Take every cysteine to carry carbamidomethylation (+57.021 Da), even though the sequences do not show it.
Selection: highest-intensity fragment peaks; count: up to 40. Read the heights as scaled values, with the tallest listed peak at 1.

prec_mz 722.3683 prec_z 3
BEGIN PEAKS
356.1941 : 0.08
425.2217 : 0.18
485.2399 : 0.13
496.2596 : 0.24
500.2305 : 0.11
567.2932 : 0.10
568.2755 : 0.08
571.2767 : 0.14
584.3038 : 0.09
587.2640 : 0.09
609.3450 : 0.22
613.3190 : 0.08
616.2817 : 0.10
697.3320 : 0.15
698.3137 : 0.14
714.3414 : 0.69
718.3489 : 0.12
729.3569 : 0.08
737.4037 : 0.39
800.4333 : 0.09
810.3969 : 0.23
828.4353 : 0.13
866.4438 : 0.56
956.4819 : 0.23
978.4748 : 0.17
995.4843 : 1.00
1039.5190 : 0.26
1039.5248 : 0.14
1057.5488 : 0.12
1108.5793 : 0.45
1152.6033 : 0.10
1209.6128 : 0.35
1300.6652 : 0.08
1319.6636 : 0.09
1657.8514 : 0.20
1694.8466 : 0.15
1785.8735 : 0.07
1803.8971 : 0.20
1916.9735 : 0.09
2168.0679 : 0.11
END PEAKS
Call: VMIQNELQTLEEQLAFMK, firm, 99%
Modifications: none
Chemical formula: C95H157N23O30S2
Matched intensity: 66%
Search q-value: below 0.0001
Peak labels:
m/z 356.1941: int(IQN)
m/z 425.2217: y3
m/z 485.2399: int(IQNE)
m/z 496.2596: y4
m/z 609.3450: y5
m/z 697.3320: b6-H2O
m/z 698.3137: b6-NH3
m/z 737.4037: y6
m/z 800.4333: a7
m/z 828.4353: b7
m/z 866.4438: y7
m/z 956.4819: b8
m/z 978.4748: y8-NH3
m/z 995.4843: y8
m/z 1039.5248: b9-H2O
m/z 1057.5488: b9
m/z 1108.5793: y9
m/z 1152.6033: b10-H2O
m/z 1209.6128: y10
m/z 1319.6636: y11-H2O
m/z 1803.8971: y15-H2O
m/z 1916.9735: y16-H2O

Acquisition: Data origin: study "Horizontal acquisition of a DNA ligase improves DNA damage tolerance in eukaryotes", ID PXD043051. The sample comes from Adineta vaga. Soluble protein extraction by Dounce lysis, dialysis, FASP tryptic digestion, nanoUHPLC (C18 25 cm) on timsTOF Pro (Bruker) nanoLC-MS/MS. Protease for the digest: trypsin. The spectra were recorded on timsTOF Pro.